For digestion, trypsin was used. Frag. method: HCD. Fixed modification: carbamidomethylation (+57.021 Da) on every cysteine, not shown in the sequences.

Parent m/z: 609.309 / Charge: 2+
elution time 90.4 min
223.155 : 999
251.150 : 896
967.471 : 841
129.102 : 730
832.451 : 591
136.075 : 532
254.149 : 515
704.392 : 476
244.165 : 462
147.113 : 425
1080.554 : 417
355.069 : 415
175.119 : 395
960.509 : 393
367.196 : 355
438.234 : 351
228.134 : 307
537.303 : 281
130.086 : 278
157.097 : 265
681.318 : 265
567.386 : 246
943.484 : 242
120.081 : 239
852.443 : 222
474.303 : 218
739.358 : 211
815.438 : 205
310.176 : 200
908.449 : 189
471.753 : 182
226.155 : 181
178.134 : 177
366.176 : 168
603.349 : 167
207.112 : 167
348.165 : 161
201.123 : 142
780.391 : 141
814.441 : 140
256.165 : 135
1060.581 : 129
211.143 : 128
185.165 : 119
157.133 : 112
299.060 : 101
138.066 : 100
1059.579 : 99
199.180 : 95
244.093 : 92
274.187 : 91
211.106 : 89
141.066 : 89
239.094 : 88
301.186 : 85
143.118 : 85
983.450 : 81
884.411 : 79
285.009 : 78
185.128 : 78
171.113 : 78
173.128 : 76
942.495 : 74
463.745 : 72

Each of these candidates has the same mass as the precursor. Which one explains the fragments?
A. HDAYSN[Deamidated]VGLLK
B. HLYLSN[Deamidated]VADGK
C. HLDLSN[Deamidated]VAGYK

HLDLSN[Deamidated]VAGYK, labeled C. Ion matches (b and y): 2 for A, 4 for B and 14 for C.

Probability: 99%
Ions assigned:
147.11 y1 +K
310.18 y2 +Y
367.20 y3 +G
438.23 y4 +A
537.30 y5 +V
739.36 y7 +SN[Deamidated]
852.44 y8 +L
967.47 y9 +D
1080.55 y10 +L
251.15 b2 +HL
366.18 b3 +D
681.32 b6 +LSN[Deamidated]
780.39 b7 +V
908.45 b9 +AG
129.10 y1-H2O
130.09 y1-NH3
348.17 b3-H2O
223.16 a2
143.12 VA-CO internal
171.11 VA internal
173.13 LS-CO internal
201.12 LS internal
228.13 VAG internal
136.08 Imm-Y
Looks chimeric with: GVVQQTESLVR, charge 2, m/z 608.34; its peaks: b2 157.10, y1 175.12, b3 256.17, y2 274.19, y4 474.30, y5 603.35, y6 704.39, y7 832.45, y8 960.51, y9 1059.58